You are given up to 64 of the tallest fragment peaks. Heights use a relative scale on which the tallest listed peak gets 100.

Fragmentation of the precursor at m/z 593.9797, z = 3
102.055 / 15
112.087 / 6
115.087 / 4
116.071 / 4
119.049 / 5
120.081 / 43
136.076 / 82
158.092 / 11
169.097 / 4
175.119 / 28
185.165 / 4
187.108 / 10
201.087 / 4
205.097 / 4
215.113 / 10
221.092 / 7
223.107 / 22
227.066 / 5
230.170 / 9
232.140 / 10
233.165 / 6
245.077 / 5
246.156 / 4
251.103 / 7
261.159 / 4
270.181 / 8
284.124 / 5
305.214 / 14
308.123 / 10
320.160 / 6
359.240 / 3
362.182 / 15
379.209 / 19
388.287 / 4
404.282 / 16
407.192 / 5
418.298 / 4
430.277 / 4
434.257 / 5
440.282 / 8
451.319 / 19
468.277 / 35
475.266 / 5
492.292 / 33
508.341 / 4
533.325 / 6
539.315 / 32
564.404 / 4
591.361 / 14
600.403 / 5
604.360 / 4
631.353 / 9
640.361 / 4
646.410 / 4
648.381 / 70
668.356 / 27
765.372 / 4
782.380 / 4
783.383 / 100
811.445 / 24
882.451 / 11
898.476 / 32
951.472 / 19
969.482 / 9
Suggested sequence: [TMTpro]-YAEDVSYGVIFGR
Estimated probability: 99%
Next best: none in contention
Modifications: a TMTpro tag on the N-terminus; Elemental formula: C76[13C]7H123N17[15N]2O24; Theoretical neutral mass: 1778.9164 Da; Precursor error: +0.5 ppm; Intensity explained: 87%; Order not fixed by the main ion series: none
Assignments: imm(E) 102.055, imm(R-NH3) 112.087, imm(F) 120.081, imm(Y) 136.076, y1-NH3 158.092, int(VS-H2O) 169.097, y1 175.119, int(VS) 187.108, int(AE) 201.087, int(FG) 205.097, y2-NH3 215.113, int(YG) 221.092, int(SY-CO) 223.107, int(ED-H2O) 227.066, y2 232.140, int(IF-CO) 233.165, int(ED) 245.077, int(SY) 251.103, int(IF) 261.159, int(GVI) 270.181, cleaved tag 305.214, int(SYG) 308.123, int(YGV) 320.160, y3-NH3 362.182, y3 379.209, int(VSYG) 407.192, a1 440.282, b1 468.277, y4-NH3 475.266, y4 492.292, b2 539.315, y5 591.361, y6-NH3 631.353, a3 640.361, y6 648.381, b3 668.356, b4-H2O 765.372, b4 783.383, y7 811.445, b5 882.451, y8 898.476, b6-H2O 951.472, b6 969.482

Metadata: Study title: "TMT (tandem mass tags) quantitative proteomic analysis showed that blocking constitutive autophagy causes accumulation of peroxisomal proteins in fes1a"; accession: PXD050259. Sample source (organism): Arabidopsis thaliana. Sample details: material: seedlings; medium: MS solid medium. Digestion of the proteins employed trypsin. Fragment spectra were generated by HCD and measured on Q Exactive HF.